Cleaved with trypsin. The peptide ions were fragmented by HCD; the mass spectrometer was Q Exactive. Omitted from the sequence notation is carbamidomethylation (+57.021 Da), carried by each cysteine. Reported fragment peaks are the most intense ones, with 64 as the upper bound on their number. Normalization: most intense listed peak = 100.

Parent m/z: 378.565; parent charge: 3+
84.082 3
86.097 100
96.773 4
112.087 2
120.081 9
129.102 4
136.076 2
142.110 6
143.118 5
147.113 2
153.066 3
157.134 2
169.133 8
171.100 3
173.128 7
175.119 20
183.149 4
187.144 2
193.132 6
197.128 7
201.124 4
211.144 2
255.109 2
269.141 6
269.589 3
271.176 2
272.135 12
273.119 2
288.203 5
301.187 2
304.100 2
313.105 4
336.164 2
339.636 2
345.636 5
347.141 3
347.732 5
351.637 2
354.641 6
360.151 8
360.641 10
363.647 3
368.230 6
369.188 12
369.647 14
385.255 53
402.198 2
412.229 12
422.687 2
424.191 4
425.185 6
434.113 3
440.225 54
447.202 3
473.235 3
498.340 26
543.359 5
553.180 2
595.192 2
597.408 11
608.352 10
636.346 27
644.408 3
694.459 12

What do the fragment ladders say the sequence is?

For the precursor at m/z 378.565 in charge state 3+, the neutral mass is 1132.673 Da.

Stepping through the y ions from the C-terminus, beginning from water plus a proton (19.018):
y1 175.119: +156.101 = R
y2 288.203: +113.084 = L/I
y3 385.255: +97.052 = P
y4 498.340: +113.085 = L/I
y5 597.408: +99.068 = V
y6 694.459: +97.051 = P
Step from the final y ion to the whole peptide (MH+): 439.22 = residues not identified by this step

b ions read from the N-terminal end; the starting point is a proton (1.007):
b2 272.135: +271.128 = perhaps D + R (order unknown)
b3 369.188: +97.053 = P
b4 440.225: +71.037 = A
b6 636.346: +196.121 = perhaps P + V (order unknown)

Sequence with mass gaps: (271.128 Da)PAPVLPLR. L is written for L/I.

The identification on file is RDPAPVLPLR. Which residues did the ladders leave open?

The gap of 271.128 is RD, calculated 271.128.
Calculated mass 1132.672 Da; observed 1132.673 Da.

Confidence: near certain, 99%
Fragment assignments: 86.097: imm. L/I, 440.225: b4, 385.255: y3, 636.346: b6, 498.340: y4, 175.119: y1, 694.459: y6, 369.188: b3, 412.229: a4, 272.135: b2, 597.408: y5, 608.352: a6, 169.133: internal-PV-CO, 197.128: internal-PV, 193.132: y3^2, 368.230: y3-NH3, 269.141: b5^2, 288.203: y2, 347.732: y6^2, 183.149: internal-LP-CO, 112.087: imm. R-NH3, 211.144: internal-LP, 271.176: y2-NH3, 255.109: b2-NH3